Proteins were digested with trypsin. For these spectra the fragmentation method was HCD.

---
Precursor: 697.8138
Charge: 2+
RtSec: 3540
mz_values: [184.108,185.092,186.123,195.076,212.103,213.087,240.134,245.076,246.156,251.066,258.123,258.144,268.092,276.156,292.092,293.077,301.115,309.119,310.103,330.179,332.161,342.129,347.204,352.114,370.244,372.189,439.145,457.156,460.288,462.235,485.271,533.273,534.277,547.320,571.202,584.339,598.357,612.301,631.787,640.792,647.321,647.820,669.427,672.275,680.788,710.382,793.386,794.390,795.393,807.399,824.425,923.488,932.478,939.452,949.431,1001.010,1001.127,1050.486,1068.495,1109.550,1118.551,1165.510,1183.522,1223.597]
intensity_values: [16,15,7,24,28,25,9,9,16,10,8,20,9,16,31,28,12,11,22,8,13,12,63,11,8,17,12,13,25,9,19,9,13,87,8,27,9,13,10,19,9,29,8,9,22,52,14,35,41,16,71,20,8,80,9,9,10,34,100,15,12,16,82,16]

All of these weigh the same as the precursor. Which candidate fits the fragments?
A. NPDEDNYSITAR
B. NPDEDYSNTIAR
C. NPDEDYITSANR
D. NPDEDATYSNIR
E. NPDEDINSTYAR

Chosen: A (NPDEDNYSITAR).

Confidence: 99%
Annotation:
246.156 y2
347.204 y3
460.288 y4
547.320 y5
710.382 y6
824.425 y7
939.452 y8
1068.495 y9
1183.522 y10
640.792 y11 2+
212.103 b2
571.202 b5
330.179 y3-NH3
807.399 y7-NH3
1050.486 y9-H2O
1165.510 y10-H2O
631.787 y11-H2O 2+
195.076 b2-NH3
309.119 b3-H2O
310.103 b3-NH3
439.145 b4-NH3
184.108 a2
185.092 int(PD-CO)
213.087 int(PD)
245.076 int(DE)
342.129 int(PDE)
457.156 int(PDED)